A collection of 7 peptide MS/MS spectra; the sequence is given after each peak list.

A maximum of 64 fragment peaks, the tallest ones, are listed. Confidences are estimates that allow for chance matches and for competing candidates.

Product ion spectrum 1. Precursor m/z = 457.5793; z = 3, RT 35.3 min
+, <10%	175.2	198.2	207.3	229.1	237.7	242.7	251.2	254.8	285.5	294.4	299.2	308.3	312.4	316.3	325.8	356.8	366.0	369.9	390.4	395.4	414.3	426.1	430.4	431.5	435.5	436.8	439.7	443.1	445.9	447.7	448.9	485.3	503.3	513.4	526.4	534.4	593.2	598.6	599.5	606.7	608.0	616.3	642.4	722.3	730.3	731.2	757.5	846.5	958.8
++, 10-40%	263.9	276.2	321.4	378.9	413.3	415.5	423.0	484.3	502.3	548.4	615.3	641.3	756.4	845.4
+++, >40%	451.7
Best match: [TMT6plex]-GQSLDDLHTR (very high)
Formula: C54[13C]4H96N17[15N]O20 | Calculated monoisotopic mass: 1369.7153 Da | Protein: Golgin subfamily A member 3 (Golga3, P55937) | Protein's organism: Mus musculus
Fragment matches: 175.2 (y(1)); 207.3 (y(3)^2); 263.9 (y(4)^2); 276.2 (y(2)); 321.4 (y(5)^2); 378.9 (y(6)^2); 413.3 (y(3)); 415.5 (b(2)); 435.5 (y(7)^2); 451.7 (precursor-H2O^3); 484.3 (b(3)-H2O); 502.3 (b(3)); 503.3 (b(3) 13C); 526.4 (y(4)); 548.4 (b(8)^2); 615.3 (b(4)); 616.3 (b(4) 13C); 641.3 (y(5)); 642.4 (y(5) 13C); 730.3 (b(5)); 731.2 (b(5) 13C); 756.4 (y(6)); 757.5 (y(6) 13C); 845.4 (b(6)); 846.5 (b(6) 13C)

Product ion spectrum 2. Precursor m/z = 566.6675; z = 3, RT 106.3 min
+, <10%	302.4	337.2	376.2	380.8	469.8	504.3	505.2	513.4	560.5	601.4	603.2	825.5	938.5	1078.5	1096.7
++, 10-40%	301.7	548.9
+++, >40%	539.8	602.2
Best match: [TMT6plex]-LTFYALSAPEK[TMT6plex] (very high)
Formula: C75[13C]8H130N14[15N]2O21 | Calculated monoisotopic mass: 1696.9806 Da | Protein: Protein EFR3 homolog B (Efr3b, Q6ZQ18) | Protein's organism: Mus musculus
Fragment matches: 301.7 (y(3)^2); 337.2 (y(4)^2); 376.2 (y(1)); 469.8 (b(6)^2); 504.3 (b(7)-H2O^2); 513.4 (b(7)^2); 539.8 (b(8)-H2O^2); 548.9 (b(8)^2); 560.5 (precursor-H2O^3); 602.2 (y(3)); 603.2 (y(3) 13C); 825.5 (b(5)); 938.5 (b(6)); 1096.7 (b(8))

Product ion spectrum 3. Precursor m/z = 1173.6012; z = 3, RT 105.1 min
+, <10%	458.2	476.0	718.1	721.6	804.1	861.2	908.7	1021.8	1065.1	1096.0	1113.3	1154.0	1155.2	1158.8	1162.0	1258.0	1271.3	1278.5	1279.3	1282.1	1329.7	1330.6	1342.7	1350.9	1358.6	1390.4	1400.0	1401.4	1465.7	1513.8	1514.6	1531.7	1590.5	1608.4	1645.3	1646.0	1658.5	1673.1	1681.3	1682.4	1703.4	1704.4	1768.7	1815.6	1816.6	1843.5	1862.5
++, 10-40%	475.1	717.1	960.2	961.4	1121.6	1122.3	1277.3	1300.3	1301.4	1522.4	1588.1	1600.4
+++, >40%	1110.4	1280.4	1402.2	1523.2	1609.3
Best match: [TMT6plex]-DLSGDSGTAEDLSLLSAK[TMT6plex]PQDVGTLDGDQR (very high)
Formula: C141[13C]8H246N38[15N]2O57 | Calculated monoisotopic mass: 3517.7790 Da | Protein: Opioid growth factor receptor (Ogfr, Q99PG2) | Protein's organism: Mus musculus
Fragment matches: 458.2 (b(2)); 475.1 (y(4)); 476.0 (y(4) 13C); 717.1 (b(5)); 718.1 (b(5) 13C); 960.2 (y(9)); 1065.1 (y(18)^2); 1110.4 (b(18)^2); 1121.6 (y(19)^2); 1277.3 (b(11)); 1278.5 (b(11) 13C); 1280.4 (b(21)^2); 1300.3 (y(12)); 1301.4 (y(12) 13C); 1390.4 (b(12)); 1402.2 (y(25)^2); 1513.8 (b(26)-H2O^2); 1523.2 (b(26)^2); 1588.1 (y(29)^2); 1590.5 (b(14)); 1600.4 (b(28)-NH3^2); 1609.3 (b(28)^2); 1703.4 (b(15)); 1704.4 (b(15) 13C); 1815.6 (y(15))

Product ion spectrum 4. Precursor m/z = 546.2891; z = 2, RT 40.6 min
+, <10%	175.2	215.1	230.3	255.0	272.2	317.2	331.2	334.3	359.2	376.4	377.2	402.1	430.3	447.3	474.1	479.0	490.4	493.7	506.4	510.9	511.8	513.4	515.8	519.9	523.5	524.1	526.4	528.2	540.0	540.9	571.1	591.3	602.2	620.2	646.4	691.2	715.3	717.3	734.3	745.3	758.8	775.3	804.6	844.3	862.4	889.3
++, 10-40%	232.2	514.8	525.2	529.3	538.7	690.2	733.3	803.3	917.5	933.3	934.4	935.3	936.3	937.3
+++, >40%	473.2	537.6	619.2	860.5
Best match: [TMT6plex]-EMEALNR (very high)
Formula: C42[13C]4H79N12[15N]O15S | Calculated monoisotopic mass: 1090.5644 Da | Protein: Monocarboxylate transporter 2 (Slc16a7, O70451) | Protein's organism: Mus musculus
Fragment matches: 175.2 (y(1)); 331.2 (a(1)); 359.2 (b(1)); 473.2 (y(4)); 474.1 (y(4) 13C); 537.6 (precursor-H2O^2); 602.2 (y(5)); 619.2 (b(3)); 620.2 (b(3) 13C); 690.2 (b(4)); 691.2 (b(4) 13C); 715.3 (y(6)-H2O); 733.3 (y(6)); 734.3 (y(6) 13C); 803.3 (b(5))

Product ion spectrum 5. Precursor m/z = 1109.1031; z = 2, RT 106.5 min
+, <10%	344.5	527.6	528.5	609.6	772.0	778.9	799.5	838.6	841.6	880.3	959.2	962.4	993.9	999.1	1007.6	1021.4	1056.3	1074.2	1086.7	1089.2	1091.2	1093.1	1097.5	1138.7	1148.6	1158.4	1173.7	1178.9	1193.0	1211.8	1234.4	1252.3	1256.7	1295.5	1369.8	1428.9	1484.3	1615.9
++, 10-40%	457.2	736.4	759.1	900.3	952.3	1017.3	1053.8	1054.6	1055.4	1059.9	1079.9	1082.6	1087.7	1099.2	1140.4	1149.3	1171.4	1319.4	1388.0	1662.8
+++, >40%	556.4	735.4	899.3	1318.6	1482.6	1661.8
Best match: [TMT6plex]-NLVPMDPNGLSDPYVK[TMT6plex] (high)
Formula: C94[13C]8H163N21[15N]2O29S | Calculated monoisotopic mass: 2216.1917 Da | Protein: Protein kinase C beta type (Prkcb, P68404) | Protein's organism: Mus musculus
Fragment matches: 457.2 (b(2)); 556.4 (b(3)); 735.4 (y(4)); 736.4 (y(4) 13C); 899.3 (b(6)); 900.3 (b(6) 13C); 1318.6 (y(10)); 1319.4 (y(10) 13C); 1482.6 (b(12)); 1661.8 (y(13)); 1662.8 (y(13) 13C)

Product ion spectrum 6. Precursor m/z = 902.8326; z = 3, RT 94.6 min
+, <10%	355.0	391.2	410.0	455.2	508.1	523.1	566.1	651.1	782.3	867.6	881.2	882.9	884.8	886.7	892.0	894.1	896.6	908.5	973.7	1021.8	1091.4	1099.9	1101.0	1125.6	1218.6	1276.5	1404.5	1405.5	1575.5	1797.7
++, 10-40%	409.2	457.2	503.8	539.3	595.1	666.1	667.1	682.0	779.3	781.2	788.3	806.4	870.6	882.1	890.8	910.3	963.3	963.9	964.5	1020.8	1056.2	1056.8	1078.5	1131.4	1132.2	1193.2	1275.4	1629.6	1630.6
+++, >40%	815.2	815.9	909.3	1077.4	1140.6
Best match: [TMT6plex]-GAVPGAVQPAPGAEGSPAAILASVSFR (very high)
Formula: C118[13C]4H197N32[15N]O36 | Calculated monoisotopic mass: 2705.4704 Da | Protein: Microtubule cross-linking factor 3 (Mtcl3, Q6NZL0) | Protein's organism: Mus musculus
Fragment matches: 409.2 (y(3)); 455.2 (b(8)^2); 457.2 (b(3)); 503.8 (b(9)^2); 508.1 (y(4)); 539.3 (b(10)^2); 566.1 (y(11)^2); 595.1 (y(5)); 666.1 (y(6)); 682.0 (b(6)); 779.3 (y(7)); 781.2 (b(7)); 782.3 (b(7) 13C); 788.3 (b(16)^2); 806.4 (y(17)-H2O^2); 815.2 (y(17)^2); 890.8 (y(19)-NH3^2 or y(19)-H2O^2); 896.6 (precursor-H2O^3); 909.3 (b(8)); 910.3 (b(8) 13C); 963.3 (y(9) or y(20)^2); 964.5 (b(20)^2); 1020.8 (b(21)^2); 1056.2 (b(22)^2); 1077.4 (b(10)); 1078.5 (b(10) 13C); 1099.9 (b(23)^2); 1125.6 (y(24)^2); 1131.4 (y(11)); 1132.2 (y(11) 13C); 1140.6 (b(24)-H2O^2); 1193.2 (b(25)^2); 1218.6 (y(12)); 1275.4 (y(13)); 1276.5 (y(13) 13C); 1404.5 (y(14)); 1405.5 (y(14) 13C); 1575.5 (b(16)); 1629.6 (y(17)); 1630.6 (y(17) 13C); 1797.7 (y(19))

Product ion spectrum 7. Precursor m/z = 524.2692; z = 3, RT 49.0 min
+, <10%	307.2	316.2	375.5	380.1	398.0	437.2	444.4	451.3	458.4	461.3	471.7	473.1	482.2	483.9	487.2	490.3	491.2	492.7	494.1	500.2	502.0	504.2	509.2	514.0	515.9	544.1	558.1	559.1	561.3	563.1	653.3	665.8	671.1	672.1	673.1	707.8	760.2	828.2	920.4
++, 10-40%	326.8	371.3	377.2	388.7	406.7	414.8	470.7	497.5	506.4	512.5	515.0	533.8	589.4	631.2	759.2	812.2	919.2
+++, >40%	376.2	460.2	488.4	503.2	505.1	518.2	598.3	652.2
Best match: [TMT6plex]-ENASQC[Carbamidomethyl]FEK[TMT6plex] (very high)
Formula: C61[13C]8H109N15[15N]2O22S | Calculated monoisotopic mass: 1569.7863 Da | Protein: RNA polymerase-associated protein CTR9 homolog (Ctr9, Q62018) | Protein's organism: Mus musculus
Fragment matches: 326.8 (y(3)^2); 371.3 (b(5)-H2O^2); 376.2 (y(1)); 377.2 (y(1) 13C); 380.1 (b(5)^2); 406.7 (y(4)^2); 460.2 (b(6)^2); 470.7 (y(5)^2); 473.1 (b(2)); 505.1 (y(2)); 518.2 (precursor-H2O^3); 533.8 (b(7)^2); 544.1 (b(3)); 589.4 (b(8)-H2O^2); 598.3 (b(8)^2); 631.2 (b(4)); 652.2 (y(3)); 653.3 (y(3) 13C); 759.2 (b(5)); 760.2 (b(5) 13C); 812.2 (y(4)); 919.2 (b(6)); 920.4 (b(6) 13C)

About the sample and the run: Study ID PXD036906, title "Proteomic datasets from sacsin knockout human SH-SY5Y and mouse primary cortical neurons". This sample is of Mus musculus origin. Enzymatic digestion was performed using trypsin. These are CID spectra. Expect fragment mass errors of up to 0.5 m/z.